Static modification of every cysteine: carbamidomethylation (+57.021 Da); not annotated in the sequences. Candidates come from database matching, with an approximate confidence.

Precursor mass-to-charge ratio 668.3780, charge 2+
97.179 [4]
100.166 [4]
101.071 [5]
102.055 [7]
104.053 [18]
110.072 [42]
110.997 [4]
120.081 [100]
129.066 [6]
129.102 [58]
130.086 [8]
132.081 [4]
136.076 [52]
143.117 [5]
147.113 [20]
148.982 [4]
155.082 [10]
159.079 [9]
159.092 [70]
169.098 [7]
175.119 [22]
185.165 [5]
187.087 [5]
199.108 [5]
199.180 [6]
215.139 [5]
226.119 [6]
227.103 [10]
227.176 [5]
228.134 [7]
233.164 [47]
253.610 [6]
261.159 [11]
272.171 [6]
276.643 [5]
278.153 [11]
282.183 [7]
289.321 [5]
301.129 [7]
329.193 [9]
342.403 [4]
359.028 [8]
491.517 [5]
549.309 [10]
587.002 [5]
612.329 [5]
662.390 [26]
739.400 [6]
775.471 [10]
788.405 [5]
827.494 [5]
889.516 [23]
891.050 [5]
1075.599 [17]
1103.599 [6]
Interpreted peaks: y1 +K 147.113 | y2 +M 278.153 | y5 +TGI 549.309 | y6 +I 662.390 | y7 +I 775.471 | y8 +N 889.516 | y9 +W 1075.599 | b2 +FL 261.159 | y1-H2O 129.102 | y1-NH3 130.086 | a2 233.164 | int(II-CO) 199.180 | int(IT) 215.139 | int(II) 227.176 | int(NI) 228.134 | int(WN) 301.129 | immonium M 104.053 | immonium F 120.081 | immonium W 159.092
First choice: FLWNIITGIMK, 0.99
Modifications: none | Molecular formula: C65H102N14O14S | Theoretical neutral mass: 1334.7421 Da | Precursor error: -0.5 ppm | Protein match: ABC transporter domain-containing protein (NEMVEDRAFT_v1g87844, A7RNL9) | Taxon: Nematostella vectensis | Residues the ladder does not order: F1-L2, T7-I9

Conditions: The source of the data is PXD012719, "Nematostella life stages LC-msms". Biological source: Nematostella vectensis. The peptides come from proteins digested with trypsin. Instrument for these spectra: Q Exactive. The software merged each recognised isotope cluster into one peak at charge 1.